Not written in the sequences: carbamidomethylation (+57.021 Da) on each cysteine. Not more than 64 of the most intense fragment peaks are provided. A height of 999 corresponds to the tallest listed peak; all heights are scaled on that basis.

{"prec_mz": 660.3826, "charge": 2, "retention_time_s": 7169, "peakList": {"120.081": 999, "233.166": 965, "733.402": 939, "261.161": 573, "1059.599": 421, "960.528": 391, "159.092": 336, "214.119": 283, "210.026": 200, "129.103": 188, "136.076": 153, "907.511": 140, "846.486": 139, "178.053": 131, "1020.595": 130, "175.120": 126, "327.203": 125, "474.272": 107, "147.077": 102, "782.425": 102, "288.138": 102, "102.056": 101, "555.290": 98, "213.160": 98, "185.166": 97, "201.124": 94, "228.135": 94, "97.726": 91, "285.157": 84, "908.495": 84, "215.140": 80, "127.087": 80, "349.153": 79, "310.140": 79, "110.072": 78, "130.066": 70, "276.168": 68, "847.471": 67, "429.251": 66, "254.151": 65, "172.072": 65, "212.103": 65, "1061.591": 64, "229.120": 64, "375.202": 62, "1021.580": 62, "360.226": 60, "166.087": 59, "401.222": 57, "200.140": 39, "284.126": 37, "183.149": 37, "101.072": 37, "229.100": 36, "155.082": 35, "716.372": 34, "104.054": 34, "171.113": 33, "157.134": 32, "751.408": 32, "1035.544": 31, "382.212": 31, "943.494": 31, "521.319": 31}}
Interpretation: FIVNLPNFTVR - high, 99%
Mods: none
Molecular formula: C63H98N16O15
Mass error: +8.2 ppm
Bonds covered: 5 of 10
Protein match: Proteasome subunit beta (NEMVEDRAFT_v1g193516, A7STW4)
Protein's organism: Nematostella vectensis
Observed mass: 1318.751 Da
Peaks accounted for: 120.081: imm. F, 175.120: y1, 185.166: internal-IV-28, 200.140: internal-NL-28, 201.124: internal-TV, 212.103: internal-PN, 213.160: internal-IV, 214.119: internal-VN, 228.135: internal-NL, 233.166: a2, 261.161: b2, 327.203: internal-IVN, 360.226: b3, 474.272: b4, 716.372: y6-17, 733.402: y6, 846.486: y7, 943.494: y8-17, 960.528: y8, 1059.599: y9

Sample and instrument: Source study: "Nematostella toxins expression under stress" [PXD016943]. Biological source: Nematostella vectensis. Experimental condition: material: whole polyps (3 females pooled); strain: North Carolina population; treatment: control (20 °C, normal conditions). Cleavage enzyme: trypsin. These are HCD spectra acquired on Q Exactive.